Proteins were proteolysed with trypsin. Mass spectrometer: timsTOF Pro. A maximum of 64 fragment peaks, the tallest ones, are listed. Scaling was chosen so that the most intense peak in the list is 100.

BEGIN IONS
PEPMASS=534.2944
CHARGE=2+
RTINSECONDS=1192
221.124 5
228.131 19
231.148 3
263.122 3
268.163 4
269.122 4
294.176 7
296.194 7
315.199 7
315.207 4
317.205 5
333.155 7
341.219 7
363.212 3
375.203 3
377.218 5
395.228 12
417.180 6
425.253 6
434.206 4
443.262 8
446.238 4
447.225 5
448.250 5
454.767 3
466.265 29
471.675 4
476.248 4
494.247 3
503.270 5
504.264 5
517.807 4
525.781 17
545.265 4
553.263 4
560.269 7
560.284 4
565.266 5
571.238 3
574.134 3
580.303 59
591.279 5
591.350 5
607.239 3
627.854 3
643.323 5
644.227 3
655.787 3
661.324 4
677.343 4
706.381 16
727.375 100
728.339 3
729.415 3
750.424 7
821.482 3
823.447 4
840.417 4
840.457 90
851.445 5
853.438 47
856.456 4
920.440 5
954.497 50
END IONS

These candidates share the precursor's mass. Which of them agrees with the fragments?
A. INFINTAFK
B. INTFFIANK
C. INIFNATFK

C, INIFNATFK. Looking at matched b and y ions, we get 7 for A, 4 for B and 9 for C.

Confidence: confident, 99%
What each peak is: 294.176 (y2 +FK) | 395.228 (y3 +T) | 466.265 (y4 +A) | 580.303 (y5 +N) | 727.375 (y6 +F) | 840.457 (y7 +I) | 954.497 (y8 +N) | 228.131 (b2 +IN) | 341.219 (b3 +I) | 377.218 (y3-18) | 448.250 (y4-18) | 823.447 (y7-17) | 525.781 (precursor-17^2) | 333.155 (FNA internal) | 375.203 (NIF internal) | 446.238 (IFNA internal)